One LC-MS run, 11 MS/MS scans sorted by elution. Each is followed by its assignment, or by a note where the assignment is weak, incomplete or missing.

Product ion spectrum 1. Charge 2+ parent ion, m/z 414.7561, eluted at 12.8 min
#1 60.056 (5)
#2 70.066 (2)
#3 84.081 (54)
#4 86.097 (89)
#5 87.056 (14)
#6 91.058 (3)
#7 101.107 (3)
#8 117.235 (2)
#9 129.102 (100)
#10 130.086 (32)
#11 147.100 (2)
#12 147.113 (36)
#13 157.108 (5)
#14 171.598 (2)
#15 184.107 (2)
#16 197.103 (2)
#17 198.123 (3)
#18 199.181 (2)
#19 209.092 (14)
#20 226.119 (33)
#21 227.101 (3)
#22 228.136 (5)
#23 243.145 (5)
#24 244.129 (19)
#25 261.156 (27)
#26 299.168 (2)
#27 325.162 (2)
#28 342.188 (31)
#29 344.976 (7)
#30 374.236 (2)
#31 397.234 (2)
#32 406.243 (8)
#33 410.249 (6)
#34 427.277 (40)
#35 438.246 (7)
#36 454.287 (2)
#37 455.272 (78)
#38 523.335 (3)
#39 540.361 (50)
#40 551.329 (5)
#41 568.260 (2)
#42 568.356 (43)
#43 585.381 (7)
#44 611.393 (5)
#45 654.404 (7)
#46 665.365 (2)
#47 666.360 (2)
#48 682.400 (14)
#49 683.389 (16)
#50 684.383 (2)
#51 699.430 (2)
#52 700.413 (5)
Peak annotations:
| m/z | ion |
|---|---|
| 147.113 | y1 |
| 261.156 | y2 |
| 374.236 | y3 |
| 342.188 | b3 |
| 455.272 | b4 |
| 568.356 | b5 |
| 682.400 | b6 |
| 129.102 | y1-H2O |
| 130.086 | y1-NH3 |
| 243.145 | y2-H2O |
| 244.129 | y2-NH3 |
| 197.103 | b2-NH3 |
| 325.162 | b3-NH3 |
| 438.246 | b4-NH3 |
| 551.329 | b5-NH3 |
| 665.365 | b6-NH3 |
| 427.277 | a4 |
| 540.361 | a5 |
| 654.404 | a6 |
| 406.243 | precursor-NH3²⁺ |
| 228.136 | int LN |
| 84.081 | immonium K-NH3 |
| 86.097 | immonium L/I |
| 87.056 | immonium N |
| 101.107 | immonium K |
Plausible peptides:
1) RGQLLNK (confidence 65%)
Observed mass: 827.498 Da

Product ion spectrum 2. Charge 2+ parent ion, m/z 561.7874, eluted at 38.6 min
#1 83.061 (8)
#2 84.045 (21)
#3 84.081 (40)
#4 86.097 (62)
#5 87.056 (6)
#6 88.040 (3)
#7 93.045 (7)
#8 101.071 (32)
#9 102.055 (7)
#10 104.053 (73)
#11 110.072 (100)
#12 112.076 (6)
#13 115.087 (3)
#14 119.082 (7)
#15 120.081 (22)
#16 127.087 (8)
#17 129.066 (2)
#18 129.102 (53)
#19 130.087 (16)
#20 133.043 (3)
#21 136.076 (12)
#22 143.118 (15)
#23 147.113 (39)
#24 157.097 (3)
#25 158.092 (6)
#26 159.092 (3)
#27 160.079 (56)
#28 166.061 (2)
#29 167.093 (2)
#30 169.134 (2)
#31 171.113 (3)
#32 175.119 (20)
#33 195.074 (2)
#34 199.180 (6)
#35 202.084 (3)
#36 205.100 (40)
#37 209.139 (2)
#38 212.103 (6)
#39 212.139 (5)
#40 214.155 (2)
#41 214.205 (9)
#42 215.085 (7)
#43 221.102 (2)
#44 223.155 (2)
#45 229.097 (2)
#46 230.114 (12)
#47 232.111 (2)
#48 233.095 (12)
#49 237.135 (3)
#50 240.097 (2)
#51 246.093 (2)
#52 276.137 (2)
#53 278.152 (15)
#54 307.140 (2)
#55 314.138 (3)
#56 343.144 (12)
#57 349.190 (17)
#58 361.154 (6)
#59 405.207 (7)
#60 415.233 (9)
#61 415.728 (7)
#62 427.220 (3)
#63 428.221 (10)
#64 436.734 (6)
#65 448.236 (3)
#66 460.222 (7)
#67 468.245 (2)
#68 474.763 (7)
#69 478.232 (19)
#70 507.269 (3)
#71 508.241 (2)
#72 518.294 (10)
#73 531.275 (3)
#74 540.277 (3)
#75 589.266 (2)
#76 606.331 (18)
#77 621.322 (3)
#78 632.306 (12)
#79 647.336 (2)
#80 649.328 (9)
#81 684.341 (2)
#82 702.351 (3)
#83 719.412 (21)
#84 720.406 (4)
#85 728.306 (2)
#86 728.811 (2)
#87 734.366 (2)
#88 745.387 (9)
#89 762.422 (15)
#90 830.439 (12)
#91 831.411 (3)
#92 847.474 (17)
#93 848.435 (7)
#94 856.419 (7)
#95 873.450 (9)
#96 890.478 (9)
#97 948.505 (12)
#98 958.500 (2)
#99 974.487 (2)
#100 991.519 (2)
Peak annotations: no assignments
Plausible peptides: no reliable match
Observed mass: 1121.560 Da

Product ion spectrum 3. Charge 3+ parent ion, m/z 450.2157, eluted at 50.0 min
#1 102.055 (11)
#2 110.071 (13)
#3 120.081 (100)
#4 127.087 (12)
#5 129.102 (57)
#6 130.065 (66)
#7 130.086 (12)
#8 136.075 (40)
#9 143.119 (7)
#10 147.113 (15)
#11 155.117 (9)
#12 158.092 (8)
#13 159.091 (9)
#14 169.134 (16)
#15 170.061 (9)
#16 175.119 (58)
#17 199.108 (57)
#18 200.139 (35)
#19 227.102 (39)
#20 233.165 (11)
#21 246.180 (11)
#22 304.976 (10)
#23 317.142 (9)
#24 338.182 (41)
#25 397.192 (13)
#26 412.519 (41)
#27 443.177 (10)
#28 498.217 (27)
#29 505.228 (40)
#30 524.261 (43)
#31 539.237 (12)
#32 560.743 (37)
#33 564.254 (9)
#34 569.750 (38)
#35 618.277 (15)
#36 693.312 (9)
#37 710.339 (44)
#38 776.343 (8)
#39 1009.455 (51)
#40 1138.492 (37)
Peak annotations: no assignments
Plausible peptides: none found
Observed mass: 1347.625 Da

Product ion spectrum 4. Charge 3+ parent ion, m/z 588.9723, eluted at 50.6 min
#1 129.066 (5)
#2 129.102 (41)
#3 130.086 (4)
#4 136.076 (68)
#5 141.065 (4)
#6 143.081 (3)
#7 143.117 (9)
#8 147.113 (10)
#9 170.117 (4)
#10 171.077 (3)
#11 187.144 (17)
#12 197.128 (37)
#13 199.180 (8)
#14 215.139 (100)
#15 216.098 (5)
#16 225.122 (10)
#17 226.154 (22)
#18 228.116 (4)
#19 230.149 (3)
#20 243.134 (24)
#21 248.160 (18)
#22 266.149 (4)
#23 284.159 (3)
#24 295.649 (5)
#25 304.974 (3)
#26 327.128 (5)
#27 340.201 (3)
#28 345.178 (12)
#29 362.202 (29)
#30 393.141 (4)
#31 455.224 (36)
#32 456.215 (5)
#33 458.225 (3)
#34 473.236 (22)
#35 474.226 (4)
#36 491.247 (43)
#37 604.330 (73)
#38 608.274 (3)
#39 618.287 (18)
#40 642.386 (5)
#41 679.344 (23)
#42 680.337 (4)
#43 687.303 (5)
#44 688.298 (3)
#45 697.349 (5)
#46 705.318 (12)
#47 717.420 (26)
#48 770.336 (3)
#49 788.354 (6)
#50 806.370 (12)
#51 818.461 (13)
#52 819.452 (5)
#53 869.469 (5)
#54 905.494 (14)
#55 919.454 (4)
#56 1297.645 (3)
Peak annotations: no assignments
Plausible peptides: unidentified
Observed mass: 1763.895 Da

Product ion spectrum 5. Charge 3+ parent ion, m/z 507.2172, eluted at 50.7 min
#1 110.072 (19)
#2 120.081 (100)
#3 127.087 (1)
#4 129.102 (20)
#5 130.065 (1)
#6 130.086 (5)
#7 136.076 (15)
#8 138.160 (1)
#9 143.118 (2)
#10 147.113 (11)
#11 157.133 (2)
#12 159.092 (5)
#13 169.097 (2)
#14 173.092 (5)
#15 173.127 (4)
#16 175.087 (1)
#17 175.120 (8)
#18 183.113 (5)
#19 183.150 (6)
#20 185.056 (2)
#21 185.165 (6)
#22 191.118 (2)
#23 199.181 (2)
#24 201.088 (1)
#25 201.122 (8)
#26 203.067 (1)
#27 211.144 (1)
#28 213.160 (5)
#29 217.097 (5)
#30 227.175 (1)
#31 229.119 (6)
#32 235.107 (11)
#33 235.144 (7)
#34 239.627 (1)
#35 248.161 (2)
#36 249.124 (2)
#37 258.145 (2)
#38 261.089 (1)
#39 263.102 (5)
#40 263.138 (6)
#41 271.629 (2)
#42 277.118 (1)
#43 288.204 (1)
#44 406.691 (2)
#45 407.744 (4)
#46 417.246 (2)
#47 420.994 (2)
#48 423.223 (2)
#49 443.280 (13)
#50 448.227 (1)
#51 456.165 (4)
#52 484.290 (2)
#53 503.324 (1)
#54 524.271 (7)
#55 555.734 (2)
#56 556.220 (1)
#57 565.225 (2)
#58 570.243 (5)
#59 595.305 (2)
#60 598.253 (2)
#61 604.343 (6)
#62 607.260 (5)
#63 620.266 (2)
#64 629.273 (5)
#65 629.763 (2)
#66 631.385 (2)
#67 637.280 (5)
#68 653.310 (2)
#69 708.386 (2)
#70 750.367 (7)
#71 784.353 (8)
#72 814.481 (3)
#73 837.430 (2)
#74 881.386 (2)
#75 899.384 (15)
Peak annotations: no assignments
Plausible peptides: none found
Observed mass: 1518.630 Da
Several fragments fit a peptide of similar m/z: IDMETFEK [z=2] - y1 147.113, b2 229.119, y3 423.223, y4 524.271, y5 653.310, y6 784.353, y7 899.384

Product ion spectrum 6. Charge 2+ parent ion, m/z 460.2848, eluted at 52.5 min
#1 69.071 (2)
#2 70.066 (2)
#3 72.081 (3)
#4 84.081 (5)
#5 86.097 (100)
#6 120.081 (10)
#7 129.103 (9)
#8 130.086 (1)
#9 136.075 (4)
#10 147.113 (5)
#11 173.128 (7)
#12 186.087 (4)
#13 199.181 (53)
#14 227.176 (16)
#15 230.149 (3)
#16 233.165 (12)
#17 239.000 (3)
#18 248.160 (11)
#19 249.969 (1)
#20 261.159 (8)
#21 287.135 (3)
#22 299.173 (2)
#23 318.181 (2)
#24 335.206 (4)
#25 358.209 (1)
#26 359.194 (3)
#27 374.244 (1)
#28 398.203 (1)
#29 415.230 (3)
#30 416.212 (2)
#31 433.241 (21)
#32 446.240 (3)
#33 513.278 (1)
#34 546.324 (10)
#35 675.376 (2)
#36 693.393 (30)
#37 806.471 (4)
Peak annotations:
| m/z | ion |
|---|---|
| 147.113 | y1 |
| 248.160 | y2 |
| 433.241 | y4 |
| 546.324 | y5 |
| 693.393 | y6 |
| 806.471 | y7 |
| 227.176 | b2 |
| 374.244 | b3 |
| 129.103 | y1-H2O |
| 130.086 | y1-NH3 |
| 230.149 | y2-H2O |
| 358.209 | y3-H2O |
| 359.194 | y3-NH3 |
| 415.230 | y4-H2O |
| 416.212 | y4-NH3 |
| 675.376 | y6-H2O |
| 199.181 | a2 |
| 186.087 | int GQ |
| 233.165 | int IF-CO |
| 261.159 | int IF |
| 287.135 | int GQT |
| 299.173 | int IGQ |
| 318.181 | int FIG |
| 446.240 | int FIGQ |
| 84.081 | immonium K-NH3 |
| 86.097 | immonium L/I |
| 120.081 | immonium F |
Plausible peptides:
1) IIFIGQTK (confidence 80%)
2) LIFIGQTK (confidence 15%)
I/L variants: identical fragment masses.
Observed mass: 918.555 Da

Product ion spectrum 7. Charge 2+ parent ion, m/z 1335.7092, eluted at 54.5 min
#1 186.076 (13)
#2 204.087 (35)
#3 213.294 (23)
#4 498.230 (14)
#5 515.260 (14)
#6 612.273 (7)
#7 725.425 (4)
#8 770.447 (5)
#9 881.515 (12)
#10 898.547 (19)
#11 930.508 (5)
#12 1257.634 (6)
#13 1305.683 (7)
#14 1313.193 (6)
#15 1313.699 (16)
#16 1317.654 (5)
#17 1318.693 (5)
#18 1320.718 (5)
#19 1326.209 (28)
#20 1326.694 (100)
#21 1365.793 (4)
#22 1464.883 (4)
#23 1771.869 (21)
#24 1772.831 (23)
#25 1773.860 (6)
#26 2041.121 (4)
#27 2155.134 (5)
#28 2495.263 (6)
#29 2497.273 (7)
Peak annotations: no assignments
Plausible peptides: unknown
Observed mass: 2669.404 Da

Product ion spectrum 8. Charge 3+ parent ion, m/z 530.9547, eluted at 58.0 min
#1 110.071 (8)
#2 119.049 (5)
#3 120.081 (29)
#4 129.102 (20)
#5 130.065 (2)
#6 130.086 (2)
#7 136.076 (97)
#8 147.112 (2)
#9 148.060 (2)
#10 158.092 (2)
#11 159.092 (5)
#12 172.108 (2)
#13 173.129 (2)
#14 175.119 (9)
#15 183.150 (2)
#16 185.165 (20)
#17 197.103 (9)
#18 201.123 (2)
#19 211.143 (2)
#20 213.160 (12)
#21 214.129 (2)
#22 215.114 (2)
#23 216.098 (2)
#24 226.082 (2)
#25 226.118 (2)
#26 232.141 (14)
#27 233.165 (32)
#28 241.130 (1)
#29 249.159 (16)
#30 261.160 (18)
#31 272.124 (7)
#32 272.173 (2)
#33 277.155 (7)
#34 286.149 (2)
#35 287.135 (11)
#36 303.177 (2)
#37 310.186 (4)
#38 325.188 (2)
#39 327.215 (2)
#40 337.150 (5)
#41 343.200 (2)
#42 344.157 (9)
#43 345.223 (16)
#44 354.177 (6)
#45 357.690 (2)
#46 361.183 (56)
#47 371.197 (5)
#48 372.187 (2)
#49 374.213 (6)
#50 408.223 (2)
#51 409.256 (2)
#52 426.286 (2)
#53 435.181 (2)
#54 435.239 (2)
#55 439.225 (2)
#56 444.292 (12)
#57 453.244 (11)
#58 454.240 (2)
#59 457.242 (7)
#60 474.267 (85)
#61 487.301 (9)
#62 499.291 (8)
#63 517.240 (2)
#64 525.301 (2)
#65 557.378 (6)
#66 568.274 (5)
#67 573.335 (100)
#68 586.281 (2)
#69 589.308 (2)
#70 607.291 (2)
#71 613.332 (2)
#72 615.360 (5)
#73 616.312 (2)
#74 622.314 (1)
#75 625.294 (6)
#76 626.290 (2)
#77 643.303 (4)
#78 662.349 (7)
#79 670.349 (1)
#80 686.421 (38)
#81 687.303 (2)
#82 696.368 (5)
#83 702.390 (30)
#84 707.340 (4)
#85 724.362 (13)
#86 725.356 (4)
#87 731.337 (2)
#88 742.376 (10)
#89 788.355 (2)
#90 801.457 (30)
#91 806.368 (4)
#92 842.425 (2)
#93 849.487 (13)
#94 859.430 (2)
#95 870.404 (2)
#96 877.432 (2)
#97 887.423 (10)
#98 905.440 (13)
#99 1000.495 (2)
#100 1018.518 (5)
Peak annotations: no assignments
Plausible peptides: no peptide assigned
Observed mass: 1589.842 Da
Several fragments fit a peptide of similar m/z: FLVSQLAAGR [z=2] - y1 175.119, y2 232.141, b2 261.160, y3 303.177, y4 374.213, y5 487.301, y6 615.360, y7 702.390, y8 801.457

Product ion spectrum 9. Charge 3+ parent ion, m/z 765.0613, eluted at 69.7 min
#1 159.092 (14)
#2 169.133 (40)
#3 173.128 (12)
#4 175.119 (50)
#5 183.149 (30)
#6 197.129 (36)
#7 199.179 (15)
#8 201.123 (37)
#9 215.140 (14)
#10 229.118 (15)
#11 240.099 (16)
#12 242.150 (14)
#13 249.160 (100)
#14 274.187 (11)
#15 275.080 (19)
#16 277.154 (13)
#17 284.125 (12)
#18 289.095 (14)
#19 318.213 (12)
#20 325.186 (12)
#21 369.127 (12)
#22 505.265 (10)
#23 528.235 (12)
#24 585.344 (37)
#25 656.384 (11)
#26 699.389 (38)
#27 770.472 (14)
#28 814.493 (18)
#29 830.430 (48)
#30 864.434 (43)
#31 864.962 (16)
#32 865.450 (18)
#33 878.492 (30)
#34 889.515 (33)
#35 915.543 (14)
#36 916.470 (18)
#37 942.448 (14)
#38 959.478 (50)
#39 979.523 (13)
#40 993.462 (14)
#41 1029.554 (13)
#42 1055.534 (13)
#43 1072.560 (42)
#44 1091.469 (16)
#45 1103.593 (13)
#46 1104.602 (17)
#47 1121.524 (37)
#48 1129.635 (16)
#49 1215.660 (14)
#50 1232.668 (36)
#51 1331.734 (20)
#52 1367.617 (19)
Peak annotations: no assignments
Plausible peptides: unassigned
Observed mass: 2292.162 Da

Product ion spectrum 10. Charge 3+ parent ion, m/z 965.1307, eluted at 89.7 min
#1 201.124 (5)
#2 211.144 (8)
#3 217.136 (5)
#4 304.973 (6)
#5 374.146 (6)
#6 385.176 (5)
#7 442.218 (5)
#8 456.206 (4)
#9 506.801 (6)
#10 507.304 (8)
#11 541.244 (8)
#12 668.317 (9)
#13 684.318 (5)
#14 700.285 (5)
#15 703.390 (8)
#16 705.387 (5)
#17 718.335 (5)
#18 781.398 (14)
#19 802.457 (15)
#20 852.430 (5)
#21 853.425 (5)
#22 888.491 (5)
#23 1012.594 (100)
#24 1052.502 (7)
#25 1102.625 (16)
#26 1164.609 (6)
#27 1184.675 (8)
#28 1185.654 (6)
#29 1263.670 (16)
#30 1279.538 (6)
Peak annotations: no assignments
Plausible peptides: unidentified
Observed mass: 2892.370 Da

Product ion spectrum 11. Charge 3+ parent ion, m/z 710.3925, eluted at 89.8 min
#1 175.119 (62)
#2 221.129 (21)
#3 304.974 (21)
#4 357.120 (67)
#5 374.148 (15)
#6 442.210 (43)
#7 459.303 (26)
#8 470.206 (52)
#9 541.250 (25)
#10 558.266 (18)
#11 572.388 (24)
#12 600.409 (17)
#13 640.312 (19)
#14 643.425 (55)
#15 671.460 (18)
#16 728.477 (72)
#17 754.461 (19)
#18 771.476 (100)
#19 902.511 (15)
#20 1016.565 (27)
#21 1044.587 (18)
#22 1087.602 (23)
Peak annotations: no assignments
Plausible peptides: no peptide assigned
Observed mass: 2128.156 Da

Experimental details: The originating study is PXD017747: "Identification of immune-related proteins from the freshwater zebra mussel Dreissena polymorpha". Species sampled: Dreissena polymorpha. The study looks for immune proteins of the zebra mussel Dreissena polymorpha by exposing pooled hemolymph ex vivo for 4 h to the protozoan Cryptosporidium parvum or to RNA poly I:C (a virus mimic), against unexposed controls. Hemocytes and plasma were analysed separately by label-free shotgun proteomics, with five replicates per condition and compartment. The digest was prepared with trypsin. Mass spectrometer: Q Exactive HF.